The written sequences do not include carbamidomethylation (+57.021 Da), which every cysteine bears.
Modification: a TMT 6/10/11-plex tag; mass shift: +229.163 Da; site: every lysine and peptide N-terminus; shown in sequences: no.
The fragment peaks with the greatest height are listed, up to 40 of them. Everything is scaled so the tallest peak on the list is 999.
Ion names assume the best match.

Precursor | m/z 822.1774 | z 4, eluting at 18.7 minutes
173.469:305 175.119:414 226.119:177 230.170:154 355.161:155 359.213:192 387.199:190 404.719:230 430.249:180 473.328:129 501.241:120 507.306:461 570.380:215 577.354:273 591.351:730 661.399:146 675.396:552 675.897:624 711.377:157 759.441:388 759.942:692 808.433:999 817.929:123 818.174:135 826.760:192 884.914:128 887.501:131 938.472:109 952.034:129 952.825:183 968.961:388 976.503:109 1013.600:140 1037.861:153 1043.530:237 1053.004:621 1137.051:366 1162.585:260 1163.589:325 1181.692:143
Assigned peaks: 175.119 y1 +R, 387.199 y3 +PD, 501.241 y4 +N, 711.377 y6 +PI, 808.433 y7 +P, 404.719 y7++, 884.914 y16++, 968.961 y18++ +PA, 1053.004 y20++ +PA, 1137.051 y22++ +PA, 952.825 y25+++ +PKE, 976.503 y26+++ +A, 359.213 b1 +E, 430.249 b2 +A, 1013.600 b5 +PKE, 507.306 b5++, 1181.692 b7 +PA, 591.351 b7++, 675.396 b9++ +PA, 759.441 b11++ +PA, 817.929 prec-NH3++++, 226.119 int(PQ), 230.170 whole tag, 675.897 b9++ iso1, 759.942 b11++ iso1, 818.174 prec-NH3++++ iso1
Likeliest peptide: EAPKEPAPAPAPSAQNSPQEPPINPDR plus a sodium ion in place of a proton (+21.982 Da), site not determined 0.40

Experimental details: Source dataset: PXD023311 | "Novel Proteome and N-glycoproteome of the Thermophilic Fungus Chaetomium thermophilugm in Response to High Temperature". The material is from Thermochaetoides thermophila. Experimental condition: strain: CGMCC 3.17990; material: mycelium; medium: CCM medium; time: 3 days growth; temperature: 30, 50 and 55 °C mixed in one TMT set; fraction: 3. Proteins were digested with trypsin. Instrument used: Q Exactive Plus. Fragmentation used: HCD.